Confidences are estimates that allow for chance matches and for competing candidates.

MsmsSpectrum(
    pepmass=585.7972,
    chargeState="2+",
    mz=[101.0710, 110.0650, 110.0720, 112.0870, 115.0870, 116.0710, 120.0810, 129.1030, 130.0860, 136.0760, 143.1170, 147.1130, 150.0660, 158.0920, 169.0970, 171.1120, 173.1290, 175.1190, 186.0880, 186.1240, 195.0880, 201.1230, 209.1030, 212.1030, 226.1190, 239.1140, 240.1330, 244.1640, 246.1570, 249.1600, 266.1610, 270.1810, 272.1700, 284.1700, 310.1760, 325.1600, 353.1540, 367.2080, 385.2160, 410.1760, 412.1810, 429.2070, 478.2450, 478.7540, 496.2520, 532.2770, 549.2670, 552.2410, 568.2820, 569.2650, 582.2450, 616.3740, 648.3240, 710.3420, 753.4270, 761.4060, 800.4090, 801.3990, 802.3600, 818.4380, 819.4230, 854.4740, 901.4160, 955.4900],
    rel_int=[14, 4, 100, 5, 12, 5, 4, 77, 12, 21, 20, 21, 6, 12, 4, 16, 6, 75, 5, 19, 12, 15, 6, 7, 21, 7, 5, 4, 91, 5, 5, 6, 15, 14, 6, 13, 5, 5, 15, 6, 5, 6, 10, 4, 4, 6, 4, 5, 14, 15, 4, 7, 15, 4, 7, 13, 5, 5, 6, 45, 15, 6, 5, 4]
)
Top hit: GSAHGLSSIDAR
Probability correct: 99%
Formula: C47H79N17O18; Theoretical neutral mass: 1169.5789 Da; Precursor mass error: +0.8 ppm; Explained intensity: 52%; Bond coverage: 6 of 11; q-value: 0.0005; From protein: Uncharacterized protein (NCU07191, Q7RZ13); Measured neutral mass: 1169.580 Da; Order not fixed by the main ion series: G1-A3, S7-D10
Labelled peaks:
ion	m/z
H immonium	110.07
R-NH3 immonium	112.09
int GL-CO	143.12
y1-NH3	158.09
int GL	171.11
int LS-CO	173.13
y1	175.12
int HG	195.09
int LS	201.12
int AH	209.10
y2	246.16
a4	325.16
b4	353.15
b5	410.18
y9++	478.25
y6	648.32
y7	761.41
y8-H2O	800.41
y8-NH3	801.40
y8	818.44
y9	955.49

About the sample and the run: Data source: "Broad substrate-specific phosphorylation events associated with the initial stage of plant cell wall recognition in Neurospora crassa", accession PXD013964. Species: Neurospora crassa. The sample: strain: FGSC 2489; genotype: wild type; medium: Vogel's salts, pre-grown on 2% sucrose; treatment: D-galacturonic acid + L-rhamnose; dose: 1 mM each; time: 2 minute. Digestion was done with trypsin. Mass spectrometer used: Q Exactive.